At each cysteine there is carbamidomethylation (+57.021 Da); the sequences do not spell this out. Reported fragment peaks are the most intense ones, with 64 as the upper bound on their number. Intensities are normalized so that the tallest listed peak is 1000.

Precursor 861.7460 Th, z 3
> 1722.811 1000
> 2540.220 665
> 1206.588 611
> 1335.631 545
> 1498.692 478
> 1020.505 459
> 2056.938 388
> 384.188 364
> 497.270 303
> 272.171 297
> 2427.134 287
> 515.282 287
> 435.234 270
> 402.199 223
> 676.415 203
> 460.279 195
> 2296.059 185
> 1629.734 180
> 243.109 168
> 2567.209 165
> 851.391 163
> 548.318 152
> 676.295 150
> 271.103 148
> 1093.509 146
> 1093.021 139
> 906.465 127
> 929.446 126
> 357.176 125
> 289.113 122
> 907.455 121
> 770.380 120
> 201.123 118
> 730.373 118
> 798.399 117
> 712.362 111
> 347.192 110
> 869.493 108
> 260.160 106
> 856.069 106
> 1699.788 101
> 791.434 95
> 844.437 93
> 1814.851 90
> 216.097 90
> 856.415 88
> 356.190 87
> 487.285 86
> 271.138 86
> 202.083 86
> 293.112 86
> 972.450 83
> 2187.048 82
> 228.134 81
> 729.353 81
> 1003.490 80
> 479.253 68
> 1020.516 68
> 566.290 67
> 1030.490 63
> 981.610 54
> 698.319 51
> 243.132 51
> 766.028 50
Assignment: [Carbamyl]-INQKNELAMYEWNDDKLYPR 0.75 or INQK[Carbamyl]NELAMYEWNDDKLYPR 0.10
Localization is not certain.
Observed mass: 2582.216 Da
Peak labels (best match): y(9) = 1206.588, y(10) = 1335.631, y(11) = 1498.692, y(16) = 2056.938, y(2) = 272.171, y(19) = 2427.134, y(3) = 435.234, y(5) = 676.415, y(18)-NH3 = 2296.059, y(12) = 1629.734, y(4) = 548.318, y(17)^2 = 1093.021, y(7) = 906.465, internal-NEL = 357.176, b(6) = 770.380, precursor-NH3^3 = 856.069, y(6) = 791.434, b(2) = 271.138, y(8)-NH3 = 1003.490, y(8) = 1020.516

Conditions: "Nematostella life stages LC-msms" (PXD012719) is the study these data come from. Source species: Nematostella vectensis. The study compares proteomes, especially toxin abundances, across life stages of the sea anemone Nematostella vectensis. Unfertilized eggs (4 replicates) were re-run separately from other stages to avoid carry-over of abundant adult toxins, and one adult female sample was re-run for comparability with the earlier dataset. Proteins were subjected to digestion with trypsin. Instrument of acquisition: Q Exactive. Where isotope peaks gave a fragment's charge, it was converted to its singly charged m/z.